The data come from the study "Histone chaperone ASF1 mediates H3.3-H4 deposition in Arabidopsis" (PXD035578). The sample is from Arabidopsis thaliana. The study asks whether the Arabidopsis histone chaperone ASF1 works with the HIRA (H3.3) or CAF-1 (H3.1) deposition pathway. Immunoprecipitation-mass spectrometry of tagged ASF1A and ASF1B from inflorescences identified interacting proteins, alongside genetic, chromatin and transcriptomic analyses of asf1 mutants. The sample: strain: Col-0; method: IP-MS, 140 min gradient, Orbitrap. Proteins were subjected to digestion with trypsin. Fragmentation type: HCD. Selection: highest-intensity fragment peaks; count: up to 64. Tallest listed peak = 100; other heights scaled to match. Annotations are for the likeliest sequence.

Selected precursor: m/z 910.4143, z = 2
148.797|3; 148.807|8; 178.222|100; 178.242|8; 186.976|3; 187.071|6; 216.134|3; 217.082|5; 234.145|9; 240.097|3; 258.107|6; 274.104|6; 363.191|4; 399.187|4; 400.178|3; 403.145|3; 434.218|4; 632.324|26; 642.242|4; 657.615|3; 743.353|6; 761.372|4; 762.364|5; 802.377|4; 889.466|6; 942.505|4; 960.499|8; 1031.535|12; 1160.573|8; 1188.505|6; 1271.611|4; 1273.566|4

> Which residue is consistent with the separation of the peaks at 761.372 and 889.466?
Gap: 128.094 | Match: lysine (K) | Residue mass: 128.095

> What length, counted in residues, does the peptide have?
Number of residues: 17.

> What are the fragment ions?
  234.145 y2+ +SK
  363.191 y3+ +E
  434.218 y4+ +A
  632.324 y6+ +PT
  761.372 y7+ +E
  889.466 y8+ +K
  960.499 y9+ +A
  1031.535 y10+ +A
  1160.573 y11+ +E
  802.377 y15++
  217.082 b2+ +TD
  274.104 b3+ +G
  403.145 b4+ +E
  1188.505 b11+
  216.134 y2-H2O+
  743.353 y7-H2O+
  942.505 y9-H2O+
  1271.611 y12-NH3+
  642.242 b6-H2O+
  187.071 int GE
  240.097 int EQ-H2O
  258.107 int EQ
  399.187 int EPTA

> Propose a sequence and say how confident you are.
TDGEEQEAAKEPTAESK, 99%

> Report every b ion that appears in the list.
b2, b3, b4 and b11.

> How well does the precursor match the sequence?
From the calculated m/z, 910.4132, an error of +1.2 ppm follows.

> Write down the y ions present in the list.
y2, y3, y4, y6, y7, y8, y9, y10, y11 and y15.